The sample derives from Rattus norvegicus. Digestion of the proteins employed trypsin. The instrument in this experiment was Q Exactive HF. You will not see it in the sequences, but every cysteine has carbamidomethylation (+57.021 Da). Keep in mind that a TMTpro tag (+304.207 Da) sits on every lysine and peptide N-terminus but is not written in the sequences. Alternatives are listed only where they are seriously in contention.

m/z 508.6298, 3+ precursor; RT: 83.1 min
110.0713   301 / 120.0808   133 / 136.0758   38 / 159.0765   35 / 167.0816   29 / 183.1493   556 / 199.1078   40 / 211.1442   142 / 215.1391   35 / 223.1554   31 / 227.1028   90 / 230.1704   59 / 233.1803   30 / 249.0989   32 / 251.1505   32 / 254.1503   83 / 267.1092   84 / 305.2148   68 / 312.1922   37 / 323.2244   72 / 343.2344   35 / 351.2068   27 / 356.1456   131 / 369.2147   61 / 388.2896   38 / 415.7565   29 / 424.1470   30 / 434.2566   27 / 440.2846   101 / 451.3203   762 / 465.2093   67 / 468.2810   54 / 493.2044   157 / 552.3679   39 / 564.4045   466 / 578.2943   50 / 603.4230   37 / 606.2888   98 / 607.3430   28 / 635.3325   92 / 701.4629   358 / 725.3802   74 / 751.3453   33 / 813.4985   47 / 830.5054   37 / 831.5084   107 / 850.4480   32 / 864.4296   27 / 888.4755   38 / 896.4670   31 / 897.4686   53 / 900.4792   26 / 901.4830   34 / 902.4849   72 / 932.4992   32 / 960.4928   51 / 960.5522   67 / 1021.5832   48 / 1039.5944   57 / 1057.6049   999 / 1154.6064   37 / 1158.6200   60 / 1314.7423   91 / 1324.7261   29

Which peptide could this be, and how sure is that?
- ELM(ox)EHLK 98%

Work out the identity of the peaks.
451.3203 (y1) | 564.4045 (y2) | 701.4629 (y3) | 830.5054 (y4) | 415.7565 (y4++) | 434.2566 (b1) | 110.0713 (imm H) | 305.2148 (tag ion)

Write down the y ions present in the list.
y1, y2, y3 and y4.

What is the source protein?
Coiled-coil domain-containing protein 184 (Ccdc184, Q4V8F1), residues 42 to 48.

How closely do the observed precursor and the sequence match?
theoretical_mz=508.6298; error=+0.1 ppm.